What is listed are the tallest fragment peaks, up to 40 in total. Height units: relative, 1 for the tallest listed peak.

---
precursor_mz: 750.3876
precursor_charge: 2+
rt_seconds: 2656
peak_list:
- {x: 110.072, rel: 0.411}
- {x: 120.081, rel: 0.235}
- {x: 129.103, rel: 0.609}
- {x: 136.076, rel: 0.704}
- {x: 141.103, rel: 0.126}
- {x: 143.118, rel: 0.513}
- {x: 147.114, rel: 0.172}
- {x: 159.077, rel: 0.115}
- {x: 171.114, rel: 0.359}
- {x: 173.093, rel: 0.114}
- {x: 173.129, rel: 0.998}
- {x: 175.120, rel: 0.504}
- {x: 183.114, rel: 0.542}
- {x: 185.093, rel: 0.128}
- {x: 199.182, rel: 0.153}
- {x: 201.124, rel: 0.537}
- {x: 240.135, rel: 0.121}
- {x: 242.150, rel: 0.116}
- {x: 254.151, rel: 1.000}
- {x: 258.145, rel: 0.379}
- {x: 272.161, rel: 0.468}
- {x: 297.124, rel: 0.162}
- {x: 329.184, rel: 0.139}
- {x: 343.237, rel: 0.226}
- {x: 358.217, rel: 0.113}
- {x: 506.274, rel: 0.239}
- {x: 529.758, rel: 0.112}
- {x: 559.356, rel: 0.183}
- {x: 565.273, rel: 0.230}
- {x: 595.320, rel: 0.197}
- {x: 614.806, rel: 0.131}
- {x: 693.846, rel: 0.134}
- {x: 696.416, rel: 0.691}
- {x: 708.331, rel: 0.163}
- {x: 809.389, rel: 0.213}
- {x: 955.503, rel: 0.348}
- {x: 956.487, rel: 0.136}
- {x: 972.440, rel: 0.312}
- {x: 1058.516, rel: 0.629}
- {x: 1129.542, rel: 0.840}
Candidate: ISAVACGSDHSLAIR, 99%
Formula: C62H106N20O21S
Monoisotopic mass: 1498.7562 Da
Precursor error: +3.0 ppm
Intensity explained: 70%
Bond coverage: 9 of 14
Observed mass: 1498.761 Da
Ion assignments: [(175.120, "y1"), (559.356, "y5"), (696.416, "y6"), (955.503, "y9"), (1058.516, "y10"), (529.758, "y10 2+"), (1129.542, "y11"), (565.273, "y11 2+"), (614.806, "y12 2+"), (693.846, "y14 2+"), (201.124, "b2"), (272.161, "b3"), (183.114, "b2-H2O"), (254.151, "b3-H2O"), (173.129, "a2"), (143.118, "internal AV-CO"), (159.077, "internal SA"), (171.114, "internal AV"), (240.135, "internal SAV-H2O"), (242.150, "internal AVA"), (258.145, "internal SAV"), (329.184, "internal SAVA"), (110.072, "imm(H)")]

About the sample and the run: Organisms in this study: Candidatus Kuenenia stuttgartensis and Candidatus Brocadia sapporoensis. The study characterises the surface-layer protein glycosylation of anammox bacteria, mainly Ca. Kuenenia stuttgartiensis, using a new untargeted glycoproteomics approach that bins glycan masses from high-resolution shotgun proteomics data. Enrichment culture biomass and a gel-isolated putative surface-layer protein of Ca. Brocadia sapporoensis were analysed. Conditions of this sample: material: enrichment culture biomass. Digestion: trypsin. Acquisition details: instrument Q Exactive, fragmentation HCD.